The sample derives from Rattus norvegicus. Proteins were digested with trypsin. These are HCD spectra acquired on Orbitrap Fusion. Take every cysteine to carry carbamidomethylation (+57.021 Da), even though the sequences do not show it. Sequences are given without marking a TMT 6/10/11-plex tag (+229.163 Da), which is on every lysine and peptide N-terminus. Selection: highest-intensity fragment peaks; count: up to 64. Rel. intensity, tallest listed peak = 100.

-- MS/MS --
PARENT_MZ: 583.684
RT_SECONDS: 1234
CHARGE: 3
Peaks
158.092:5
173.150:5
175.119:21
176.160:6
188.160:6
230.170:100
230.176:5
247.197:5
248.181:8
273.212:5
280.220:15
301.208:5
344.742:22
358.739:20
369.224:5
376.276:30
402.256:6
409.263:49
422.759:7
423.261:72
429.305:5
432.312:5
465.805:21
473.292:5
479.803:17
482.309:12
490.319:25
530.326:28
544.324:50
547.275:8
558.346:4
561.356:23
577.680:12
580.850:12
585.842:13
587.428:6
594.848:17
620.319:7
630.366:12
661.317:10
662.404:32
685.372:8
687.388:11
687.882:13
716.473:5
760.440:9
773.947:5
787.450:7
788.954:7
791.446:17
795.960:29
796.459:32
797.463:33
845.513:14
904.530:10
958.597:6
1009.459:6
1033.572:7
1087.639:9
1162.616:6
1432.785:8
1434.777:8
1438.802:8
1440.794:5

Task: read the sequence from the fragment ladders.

Precursor neutral mass is 1748.030 Da (m/z 583.684, charge state 3+).

For the y series, read from the C-terminus and start from water plus a proton (19.018):
y1 376.276: +357.258 = K(+229.16)
y2 490.319: +114.043 = N
y3 561.356: +71.037 = A
y4 662.404: +101.048 = T
y5 791.446: +129.042 = E
y6 904.530: +113.084 = L/I
y7 1033.572: +129.042 = E
y8 1162.616: +129.044 = E
Spacing between the final y ion and MH+: 586.42 = K(+229.16) with the terminal +229.16

b series, read from the N-terminus, beginning at a proton (1.007):
b1 587.428: +586.421 = K(+229.16) with the terminal +229.16
b2 716.473: +129.045 = E
b3 845.513: +129.040 = E
b4 958.597: +113.084 = L/I
b5 1087.639: +129.042 = E

The assignment is KEELETANK, and calculation gives its mass as 1748.029 Da. The ladders do not distinguish L from I.

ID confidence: 0.99
Fragment annotation: whole tag 230.17; b2^2 358.74; y1 376.28; b3^2 423.26; y2-NH3 473.29; b4^2 479.80; y2 490.32; b5^2 544.32; y3 561.36; precursor-H2O^3 577.68; b6-H2O^2 585.84; b1 587.43; b6^2 594.85; b7^2 630.37; y4 662.40; b8^2 687.39; b2 716.47; y5 791.45; b3 845.51; y6 904.53; b4 958.60; y7 1033.57; b5 1087.64; y8 1162.62